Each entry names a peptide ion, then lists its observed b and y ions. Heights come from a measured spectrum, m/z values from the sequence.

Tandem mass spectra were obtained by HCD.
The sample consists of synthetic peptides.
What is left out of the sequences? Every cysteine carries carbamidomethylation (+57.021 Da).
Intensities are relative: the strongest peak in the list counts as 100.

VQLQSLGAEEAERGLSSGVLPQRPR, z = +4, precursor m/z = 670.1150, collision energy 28
175.12(1) "y1"
228.13(16) "b2"
272.17(1) "y2"
327.20(2) "y5++"
341.22(8) "b3"
469.28(2) "b4"
474.95(1) "y13+++"
541.64(1) "y15+++"
548.81(1) "y10++"
556.31(1) "b5"
584.66(2) "y16+++"
627.67(3) "y17+++"
651.35(5) "y18+++"
653.38(2) "y5"
670.36(100) "y19+++"
708.05(19) "y20+++"
737.06(50) "y21+++"
779.75(27) "y22+++"
817.44(42) "y23+++"
1005.03(1) "y19++"

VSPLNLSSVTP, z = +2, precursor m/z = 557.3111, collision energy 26
116.07(100) "y1"
187.11(14) "b2"
217.12(50) "y2"
490.25(5) "y5"
511.29(4) "b5"
624.37(18) "b6"
711.40(12) "b7"
798.44(6) "b8"
897.50(11) "b9"
998.55(20) "b10"

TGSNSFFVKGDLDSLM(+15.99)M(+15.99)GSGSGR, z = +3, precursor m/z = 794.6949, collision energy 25
159.08(29) "b2"
175.12(10) "y1"
232.14(14) "y2"
246.11(18) "b3"
319.17(9) "y3"
334.15(14) "y7++"
360.15(16) "b4"
376.19(28) "y4"
407.66(91) "y8++"
447.18(19) "b5"
463.23(26) "y5"
464.20(33) "y9++"
507.72(30) "y10++"
520.25(95) "y6"
565.23(7) "y11++"
570.77(11) "b11++"
594.25(10) "b6"
621.78(7) "y12++"
667.28(100) "y7"
684.83(15) "b13++"
707.80(5) "y14++"
728.34(17) "b14++"
771.85(43) "y15++"
784.88(12) "b15++"
814.32(96) "y8"
821.38(28) "y16++"
840.39(18) "b8"
858.40(12) "b16++"
894.92(57) "y17++"
927.40(12) "y9"
968.45(49) "y18++"
1003.95(10) "b19++"
1011.97(27) "y19++"
1014.43(20) "y10"
1068.99(23) "y20++"
1104.48(11) "b22++"
1112.50(11) "y21++"
1129.46(12) "y11"
1140.53(11) "b11"
1253.62(7) "b12"
1368.64(13) "b13"
1455.68(6) "b14"
1568.76(6) "b15"

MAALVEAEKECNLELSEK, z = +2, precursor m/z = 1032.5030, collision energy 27
147.11(43) "y1"
274.12(83) "b3"
363.19(77) "y3"
387.21(91) "b4"
476.27(61) "y4"
486.27(66) "b5"
605.31(51) "y5"
815.40(59) "b8"
839.40(46) "y14++"
895.95(80) "y15++"
931.46(48) "y16++"
992.47(51) "y8"
1072.53(52) "b10"
1121.51(87) "y9"
1378.65(96) "y11"
1449.69(75) "y12"
1459.69(61) "b13"
1578.73(100) "y13"
1677.80(42) "y14"

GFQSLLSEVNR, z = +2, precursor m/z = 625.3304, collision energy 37
175.12(21) "y1"
205.10(22) "b2"
289.16(11) "y2"
333.16(10) "b3"
388.23(24) "y3"
420.19(7) "b4"
517.27(18) "y4"
533.27(2) "b5"
604.30(90) "y5"
717.39(100) "y6"
830.47(34) "y7"
917.51(75) "y8"
1045.56(12) "y9"

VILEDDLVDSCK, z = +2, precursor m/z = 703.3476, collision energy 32
147.11(5) "y1"
213.16(100) "b2"
307.14(16) "y2"
326.24(11) "b3"
394.18(39) "y3"
455.29(2) "b4"
509.20(52) "y4"
540.73(1) "y9++"
570.31(1) "b5"
597.27(3) "y10++"
608.27(28) "y5"
653.81(1) "y11++"
685.34(5) "b6"
721.35(19) "y6"
798.42(1) "b7"
836.38(18) "y7"
951.41(47) "y8"
1080.45(49) "y9"
1193.54(84) "y10"
1306.62(4) "y11"

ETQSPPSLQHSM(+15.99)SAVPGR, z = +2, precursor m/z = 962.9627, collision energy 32
175.12(6) "y1"
232.14(2) "y2"
329.19(75) "y3"
359.16(7) "b3"
428.26(10) "y4"
446.19(7) "b4"
499.30(3) "y5"
586.33(6) "y6"
599.80(3) "y11++"
643.32(4) "y12++"
691.85(6) "y13++"
733.37(5) "y7"
740.37(100) "y14++"
783.89(13) "y15++"
820.40(10) "y8"
840.41(3) "b8"
847.92(4) "y16++"
898.44(5) "y17++"
957.46(13) "y9"
1085.52(5) "y10"
1105.53(4) "b10"
1198.60(5) "y11"
1382.68(14) "y13"
1479.74(23) "y14"
1497.66(4) "b14"
1566.77(4) "y15"
1596.73(9) "b15"

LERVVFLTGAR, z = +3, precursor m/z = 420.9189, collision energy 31
175.12(15) "y1"
200.12(1) "b3++"
202.62(5) "y4++"
243.13(1) "b2"
246.16(4) "y2"
249.66(3) "b4++"
259.16(1) "y5++"
299.19(2) "b5++"
303.18(36) "y3"
399.24(14) "b3"
404.23(100) "y4"
498.30(20) "b4"
509.81(4) "y9++"
517.31(33) "y5"
574.33(9) "y10++"
597.37(47) "b5"
664.38(15) "y6"
744.44(54) "b6"
763.45(1) "y7"
857.52(6) "b7"
862.51(1) "y8"

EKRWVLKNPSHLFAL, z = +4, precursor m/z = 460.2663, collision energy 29
132.10(79) "y1"
203.14(27) "y2"
344.19(1) "y6++"
350.20(2) "b5++"
350.21(2) "y3"
406.74(3) "b6++"
459.26(66) "b11+++"
470.79(10) "b7++"
496.95(100) "b12+++"
527.81(9) "b8++"
545.98(46) "b13+++"
569.65(26) "b14+++"
570.33(13) "y10++"
619.85(8) "b10++"
619.87(8) "y11++"
688.38(88) "b11++"
699.39(10) "b5"
744.93(32) "b12++"
812.48(5) "b6"
818.46(4) "b13++"
940.57(2) "b7"

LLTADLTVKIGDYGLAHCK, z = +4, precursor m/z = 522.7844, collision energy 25
147.11(2) "y1"
227.18(27) "b2"
229.12(2) "y6+++"
258.12(2) "y4++"
307.14(2) "y2"
314.67(1) "y5++"
328.22(2) "b3"
343.18(1) "y6++"
424.71(7) "y7++"
444.20(3) "y3"
510.73(2) "y9++"
514.29(3) "b5"
515.24(6) "y4"
525.62(4) "y14+++"
563.96(5) "y15+++"
567.27(2) "y10++"
587.64(11) "y16+++"
621.32(100) "y17+++"
627.37(2) "b6"
628.32(2) "y5"
631.32(6) "y11++"
659.02(17) "y18+++"
680.86(6) "y12++"
685.35(3) "y6"
731.38(15) "y13++"
787.92(8) "y14++"
845.44(25) "y15++"
848.41(2) "y7"
880.95(8) "y16++"
931.48(2) "y17++"
1020.46(1) "y9"
1133.54(1) "y10"

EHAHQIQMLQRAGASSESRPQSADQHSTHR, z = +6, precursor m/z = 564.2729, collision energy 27
159.07(14) "b4+++"
175.12(44) "y1"
267.11(31) "b2"
302.14(51) "b5++"
358.68(24) "b6++"
383.19(100) "y6++"
413.23(30) "y3"
422.71(52) "b7++"
475.20(17) "b4"
488.23(24) "b8++"
500.26(73) "y4"
502.91(55) "y13+++"
545.92(27) "y14+++"
603.26(41) "b5"
632.29(29) "y11++"
670.31(28) "y19+++"